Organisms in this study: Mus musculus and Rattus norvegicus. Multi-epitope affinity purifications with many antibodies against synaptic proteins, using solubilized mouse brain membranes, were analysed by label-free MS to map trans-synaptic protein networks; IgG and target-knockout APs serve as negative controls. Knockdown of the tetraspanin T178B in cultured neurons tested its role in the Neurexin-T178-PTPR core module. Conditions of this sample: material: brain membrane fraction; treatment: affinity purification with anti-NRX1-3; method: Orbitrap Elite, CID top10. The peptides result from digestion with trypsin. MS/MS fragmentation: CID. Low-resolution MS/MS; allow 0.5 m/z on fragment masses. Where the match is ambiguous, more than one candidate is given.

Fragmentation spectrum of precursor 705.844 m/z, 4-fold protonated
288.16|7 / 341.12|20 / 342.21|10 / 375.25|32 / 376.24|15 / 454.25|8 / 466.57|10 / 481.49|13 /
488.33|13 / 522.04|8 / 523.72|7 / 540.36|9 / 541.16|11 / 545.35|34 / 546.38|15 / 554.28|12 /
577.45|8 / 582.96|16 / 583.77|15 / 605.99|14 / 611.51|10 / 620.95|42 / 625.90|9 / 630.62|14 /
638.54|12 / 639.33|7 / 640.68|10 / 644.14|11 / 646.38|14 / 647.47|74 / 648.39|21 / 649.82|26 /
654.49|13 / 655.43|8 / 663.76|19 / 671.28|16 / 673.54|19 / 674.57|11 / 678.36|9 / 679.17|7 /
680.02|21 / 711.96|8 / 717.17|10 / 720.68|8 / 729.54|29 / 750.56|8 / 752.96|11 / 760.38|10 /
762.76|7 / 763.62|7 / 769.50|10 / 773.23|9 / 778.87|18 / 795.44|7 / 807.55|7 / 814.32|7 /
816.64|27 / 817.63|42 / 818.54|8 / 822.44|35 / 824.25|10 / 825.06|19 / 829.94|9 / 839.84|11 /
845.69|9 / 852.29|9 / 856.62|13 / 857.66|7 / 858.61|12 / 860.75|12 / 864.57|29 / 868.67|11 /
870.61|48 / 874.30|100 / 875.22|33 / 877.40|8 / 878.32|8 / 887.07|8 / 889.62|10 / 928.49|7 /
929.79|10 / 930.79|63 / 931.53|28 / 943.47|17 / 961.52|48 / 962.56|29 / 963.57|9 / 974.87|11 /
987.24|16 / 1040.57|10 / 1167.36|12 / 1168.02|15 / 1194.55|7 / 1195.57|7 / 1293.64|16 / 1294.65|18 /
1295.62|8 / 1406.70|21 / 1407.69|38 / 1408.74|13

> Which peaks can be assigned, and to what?
y2	288.16
y3	375.25
y4	488.33
y5	545.35
y6	673.54
y7	760.38
y10	961.52
y10(2+)	481.49
b9(2+)	554.28
b11	1293.64
b11(2+)	647.47
b12	1406.70
b22(2+)	1167.36
y10-H2O	943.47
b15(2+) or y9	874.30
b16(2+) or y18(2+)	930.79
y5 M+1	546.38
y10 M+1	962.56

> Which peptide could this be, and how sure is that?
IVYC[+57.0215]ESHAFADIPENISGGSQGLSLR
Chance of being right: 0.99

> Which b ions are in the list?
b9, b11, b12 and b22.

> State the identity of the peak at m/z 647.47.
The peak at m/z 647.47 is assigned to b11(2+), which represents the first 11 residues (IVYCESHAFAD), charge 2+.

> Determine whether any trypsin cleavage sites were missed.
No.